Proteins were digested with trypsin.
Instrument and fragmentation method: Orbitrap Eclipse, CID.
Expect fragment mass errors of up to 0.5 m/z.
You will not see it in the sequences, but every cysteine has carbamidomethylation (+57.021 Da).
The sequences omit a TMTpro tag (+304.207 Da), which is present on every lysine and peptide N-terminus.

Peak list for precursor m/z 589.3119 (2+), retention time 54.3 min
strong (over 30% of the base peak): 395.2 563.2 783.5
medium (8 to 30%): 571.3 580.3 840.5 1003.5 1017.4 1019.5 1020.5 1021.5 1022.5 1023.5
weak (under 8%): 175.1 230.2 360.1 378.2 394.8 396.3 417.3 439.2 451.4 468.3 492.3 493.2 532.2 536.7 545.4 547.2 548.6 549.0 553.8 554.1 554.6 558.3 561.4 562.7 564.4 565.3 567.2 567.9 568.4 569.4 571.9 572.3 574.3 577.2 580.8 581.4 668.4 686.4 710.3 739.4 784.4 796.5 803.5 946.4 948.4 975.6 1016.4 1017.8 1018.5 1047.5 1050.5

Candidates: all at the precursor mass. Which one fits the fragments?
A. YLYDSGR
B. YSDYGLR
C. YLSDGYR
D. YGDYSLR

The answer is YLSDGYR, option C. Matched b and y ions: 6 for A, 4 for B, 9 for C and 5 for D.

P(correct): 98%
Peak assignments: 175.1 (y(1)); 395.2 (y(3)); 710.3 (y(6)); 468.3 (b(1)); 668.4 (b(3)); 783.5 (b(4)); 840.5 (b(5)); 1003.5 (b(6)); 580.3 (precursor-H2O++); 396.3 (y(3) 13C); 784.4 (b(4) 13C)